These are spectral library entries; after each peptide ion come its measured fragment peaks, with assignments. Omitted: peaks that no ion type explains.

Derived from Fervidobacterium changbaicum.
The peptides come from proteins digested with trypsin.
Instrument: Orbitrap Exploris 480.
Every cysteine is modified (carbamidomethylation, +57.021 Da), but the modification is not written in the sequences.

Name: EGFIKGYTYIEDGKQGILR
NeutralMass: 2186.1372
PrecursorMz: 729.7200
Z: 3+
mz_array: [120.081, 136.075, 175.120, 186.123, 187.071, 242.186, 322.141, 334.140, 386.244, 443.757, 458.309, 499.275, 508.277, 586.372, 723.715, 771.481, 806.919, 870.971, 878.448, 886.507, 896.453, 997.550, 998.539, 1015.554, 1059.516, 1128.646, 1291.718]
intensity_array: [704, 880, 377, 156, 374, 174, 133, 560, 165, 188, 333, 131, 139, 488, 309, 436, 417, 508, 156, 693, 234, 137, 144, 1000, 211, 242, 124]
ion: ["imm F", "imm Y", "y1", "KG internal", "b2", "IK internal", "GYT internal", "b3", "y7^2", "y8^2", "y4", "y9-H2O^2", "y9^2", "y5", "p-H2O^3", "y7", "y14^2", "y15^2", "b8-H2O", "y8", "b8", "y9-H2O", "y9-NH3", "y9", "b9", "y10", "y11"]
Confidence: firm

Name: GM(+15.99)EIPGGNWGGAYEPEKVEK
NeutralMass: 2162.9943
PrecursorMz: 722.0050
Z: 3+
mz_array: [129.102, 136.076, 141.066, 147.113, 159.092, 205.064, 258.145, 270.108, 276.156, 326.146, 334.106, 355.199, 383.192, 512.228, 729.416, 850.903, 859.413, 1021.523, 1149.571, 1206.596, 1392.668]
intensity_array: [177, 161, 91, 89, 109, 692, 82, 195, 98, 170, 1000, 129, 127, 82, 271, 176, 974, 92, 117, 248, 99]
ion: ["y1-H2O", "imm Y", "b2-CH4SO", "y1", "imm W", "b2", "y2-H2O", "b3-CH4SO", "y2", "PGGN internal", "b3", "PEK internal", "b4-CH4SO", "PGGNW internal", "y6", "y16-NH3^2", "y16^2", "y8", "y10", "y11", "y12"]
Confidence: firm

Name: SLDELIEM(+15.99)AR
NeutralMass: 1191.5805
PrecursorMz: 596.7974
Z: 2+
mz_array: [173.128, 175.118, 201.123, 316.151, 358.159, 458.236, 522.229, 571.319, 635.317, 684.401, 748.404, 813.446, 877.451, 928.473, 992.473]
intensity_array: [1000, 121, 429, 167, 98, 120, 227, 198, 267, 157, 171, 143, 90, 371, 247]
ion: ["a2", "y1", "b2", "b3", "LDE internal", "y4-CH4SO", "y4", "y5-CH4SO", "y5", "y6-CH4SO", "y6", "y7-CH4SO", "y7", "y8-CH4SO", "y8"]
Confidence: firm

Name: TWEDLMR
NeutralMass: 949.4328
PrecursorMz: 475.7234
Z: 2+
mz_array: [158.093, 159.091, 175.119, 245.076, 260.139, 288.135, 289.133, 306.159, 358.160, 416.686, 419.243, 534.270, 645.302, 663.311, 849.393]
intensity_array: [31, 175, 208, 41, 678, 168, 99, 46, 37, 62, 330, 269, 103, 1000, 119]
ion: ["y1-NH3", "imm W", "y1", "ED internal", "a2", "b2", "y2-NH3", "y2", "EDL internal", "y6-NH3^2", "y3", "y4", "y5-H2O", "y5", "y6"]
Confidence: firm